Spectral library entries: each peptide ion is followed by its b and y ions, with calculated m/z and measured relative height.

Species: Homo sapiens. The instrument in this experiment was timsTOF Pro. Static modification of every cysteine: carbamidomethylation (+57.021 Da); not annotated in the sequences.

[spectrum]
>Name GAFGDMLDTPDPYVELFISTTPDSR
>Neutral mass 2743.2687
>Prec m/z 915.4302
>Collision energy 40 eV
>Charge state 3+
   Product m/z     norm. int.            ion
       262.151           3799             y2
       276.134           1396             b3
       333.156           3855             b4
       448.183           5142             b5
       474.231           4749             y4
       575.278           6929             y5
       579.223           5698             b6
       676.326           6367             y6
       692.307          10000             b7
       763.358           9160             y7
       764.388           4636         y13^2+
       807.334           3408             b8
       876.442           5474             y8
       908.382           5864             b9
       918.954           2346         y16^2+
      1023.511           3521             y9
      1120.462           3967            b11
      1136.595           2905            y10
      1265.637           4189            y11
      1608.689           2402            b15

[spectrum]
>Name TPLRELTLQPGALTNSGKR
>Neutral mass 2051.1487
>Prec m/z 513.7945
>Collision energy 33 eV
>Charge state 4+
   Product m/z     norm. int.            ion
       452.254           5732          y9^2+
       561.310           8169             y5
       662.358           8291             y6
       710.420           8047             b6
       775.442           2805             y7
       803.452           9756         b15^2+
       846.479          10000             y8
       924.551           5610             b8
      1052.610           8657             b9

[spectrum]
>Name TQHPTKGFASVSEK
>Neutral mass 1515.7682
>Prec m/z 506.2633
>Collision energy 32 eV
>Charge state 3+
   Product m/z     norm. int.            ion
       363.187           7939             y3
       462.256           2578             y4
       549.288           9277             y5
       575.809          10000         y11^2+
       620.325           8555             y6
       644.338           4846         y12^2+
       750.389           7422             b7
       824.415           7217             y8
       897.458           6802             b8
       952.510           4949             y9

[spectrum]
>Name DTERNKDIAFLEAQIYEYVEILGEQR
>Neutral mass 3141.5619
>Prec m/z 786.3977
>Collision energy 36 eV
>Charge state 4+
   Product m/z     norm. int.            ion
       301.666           5552          y5^2+
       303.178           4978             y2
       432.220           2732             y3
       489.242          10000             y4
       595.794           3613         b10^2+
       602.326           8413             y5
       652.336           3479         b11^2+
       699.849           3965         y11^2+
       715.410           3921             y6
       744.363           1630             b6
       752.376           3303         b13^2+
       816.405           6211         b14^2+
       844.452           5771             y7
       859.390           3215             b7
       872.947           3789         b15^2+
       943.521           4316             y8
       954.479           3745         b16^2+
       972.474           2908             b8
      1019.000           8413         b17^2+
      1043.512           5815             b9
      1100.531           3171         b18^2+
      1106.584           2423             y9
      1150.066           2732         b19^2+
      1190.580            925            b10
      1214.587           4448         b20^2+
      1235.627           1234            y10
      1398.690           1057            y11

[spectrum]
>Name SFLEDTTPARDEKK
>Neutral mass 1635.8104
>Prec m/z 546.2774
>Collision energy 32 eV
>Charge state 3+
   Product m/z     norm. int.            ion
       275.208           6519             y2
       338.193           4214          y5^2+
       404.250           1798             y3
       422.238           4607          y7^2+
       580.799            562         y10^2+
       645.320           6348         y11^2+
       675.378           2810             y5
       701.862           5674         y12^2+
       746.416           6348             y6
       843.468          10000             y7
       944.516           4495             y8
      1045.564           2079             y9
      1118.548           4045            b10
      1160.591           3821            y10
      1233.575            506            b11

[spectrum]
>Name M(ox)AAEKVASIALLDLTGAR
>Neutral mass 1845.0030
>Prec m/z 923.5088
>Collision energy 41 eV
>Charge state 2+
   Product m/z     norm. int.            ion
       646.323           5381             b6
       717.360           3667             b7
       745.420           5903             y7
       804.392           2666             b8
       858.504           6763             y8
       917.476           2380             b9
       929.541          10000             y9
       988.513           3333            b10
      1101.597           2620            b11

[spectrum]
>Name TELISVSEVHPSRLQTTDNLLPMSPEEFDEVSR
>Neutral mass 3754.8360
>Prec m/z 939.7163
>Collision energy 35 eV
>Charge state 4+
   Product m/z     norm. int.            ion
       344.182           1637             b3
       554.251           5635          y9^2+
       597.767          10000         y10^2+
       605.289           5273             y5
       643.366           3879             b6
       711.814           9331         y12^2+
       752.357           4121             y6
       768.356           5757         y13^2+
       859.441           1637             b8
       881.400           2546             y7
      1054.535           2849         b19^2+
      1104.510            545         y19^2+
      1107.495           3696             y9
      1111.077           3940         b20^2+
      1167.619           4971         b21^2+
      1194.527           2485            y10
      1325.181           4363         b24^2+
      1422.621           2910            y12

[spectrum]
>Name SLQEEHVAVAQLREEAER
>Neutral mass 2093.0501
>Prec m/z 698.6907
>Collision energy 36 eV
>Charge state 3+
   Product m/z     norm. int.            ion
       329.182           6270             b3
       375.199           9922             y3
       458.225           4683             b4
       504.241           4207             y4
       551.286           4841          y9^2+
       587.267           6826             b5
       633.284           3889             y5
       636.339          10000         y11^2+
       685.873           8887         y12^2+
       724.326           5557             b6
       754.402           5078         y13^2+
       818.924           8491         y14^2+
       823.394           6982             b7
       860.437           9126         b15^2+
       883.445           8335         y15^2+
       947.474           9521         y16^2+
      1271.670           5000            y11

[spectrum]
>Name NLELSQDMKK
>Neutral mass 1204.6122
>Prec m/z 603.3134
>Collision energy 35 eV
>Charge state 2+
   Product m/z     norm. int.            ion
       228.134           4138             b2
       357.177          10000             b3
       521.275           6982             y4
       649.334           6982             y5
       736.366           4482             y6
       849.450           5776             y7
       978.492           7241             y8
      1091.577           9829             y9

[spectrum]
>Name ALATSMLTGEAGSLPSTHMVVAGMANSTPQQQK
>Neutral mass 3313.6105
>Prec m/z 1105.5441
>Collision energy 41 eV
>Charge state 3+
   Product m/z     norm. int.            ion
       566.774           3757         y10^2+
       575.286           4033             b6
       628.341           9004             y5
       688.370           3425             b7
       729.389           3647             y6
       789.417           3206             b8
       975.482           2598            b10
       978.482           4365         b20^2+
      1001.501           5635             y9
      1006.488           3369         y19^2+
      1063.535           3093         b22^2+
      1103.540           2209            b12
      1106.546          10000         y21^2+
      1135.057           4309         y22^2+
      1193.084           3647         b25^2+
      1260.600           3481            y12
      1263.607           4143         y25^2+

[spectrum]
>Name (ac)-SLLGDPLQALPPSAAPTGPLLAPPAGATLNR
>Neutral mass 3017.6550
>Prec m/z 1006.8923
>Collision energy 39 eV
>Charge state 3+
   Product m/z     norm. int.            ion
       356.218           4612             b3
       413.239           2834             b4
       448.751          10000          y9^2+
       528.266           5776             b5
       625.319           4888             b6
       645.880           5444         y13^2+
       738.403           5000             b7
       773.441           6113         y16^2+
       799.442           1555             y8
       808.960           4888         y17^2+
       866.462           3333             b8
       896.495           8887             y9
       936.521           6333         y20^2+
       937.499           3667             b9
       967.532           4666            y10
       985.047           7388         y21^2+
      1050.583           4834            b10
      1077.108           5000         y23^2+
      1080.616           1444            y11
      1141.137           4778         y24^2+
      1246.205           4111         y26^2+
      1290.753           1278            y13
      1332.229           3445         y28^2+
      1473.795           2278            b15
      1545.875           3057            y16

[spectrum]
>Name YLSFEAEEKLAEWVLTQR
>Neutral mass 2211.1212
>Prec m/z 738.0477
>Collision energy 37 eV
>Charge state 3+
   Product m/z     norm. int.            ion
       303.178           4031             y2
       404.225          10000             y3
       517.309           9326             y4
       616.378           3582             y5
       622.362           9180         y10^2+
       640.298           7090             b5
       686.883           4626         y11^2+
       751.404           7612         y12^2+
       786.923           5225         y13^2+
       798.883           6416         b13^2+
       802.457           9404             y6
       840.377           2090             b7
       851.444           9106         y14^2+
       924.978           5073         y15^2+
       931.500           5522             y7
       968.494           4553         y16^2+
       969.420           5000             b8
      1002.537           5000             y8
      1025.036           4851         y17^2+
      1115.621           5596             y9
      1210.599           3955            b10
      1243.716            746            y10
      1372.758           3433            y11
      1410.679           3059            b12
      1572.838            671            y13

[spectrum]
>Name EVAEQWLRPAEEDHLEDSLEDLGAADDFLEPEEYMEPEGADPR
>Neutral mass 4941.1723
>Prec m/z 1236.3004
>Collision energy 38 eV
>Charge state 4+
   Product m/z     norm. int.            ion
       371.180           9463          y7^2+
       387.199           3616             y3
       515.257           5000             y5
       582.753          10000         y10^2+
       741.353           9229             y7
       743.336           6538             b6
       760.322           7461         y13^2+
       824.843           7002         y14^2+
       870.395           3076             y8
      1001.436            769             y9
      1164.499           2769            y10
      1189.051           3923         b20^2+
      1303.106           4153         b22^2+
      1402.654           4539         b25^2+
      1519.637           8232            y13

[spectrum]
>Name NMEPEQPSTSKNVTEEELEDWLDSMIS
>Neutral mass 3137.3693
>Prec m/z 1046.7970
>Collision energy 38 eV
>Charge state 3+
   Product m/z     norm. int.            ion
       219.134           9653             y2
       375.133           5088             b3
       437.206           7153             y4
       552.233           6812             y5
       601.229           3018             b5
       729.287           9136             b6
       772.357           3879         b14^2+
      1022.462           4482         b18^2+
      1205.552           3965         y21^2+
      1237.537           5430         b21^2+
      1351.592          10000         b23^2+
      1395.108           9482         b24^2+
      1460.629           4568         b25^2+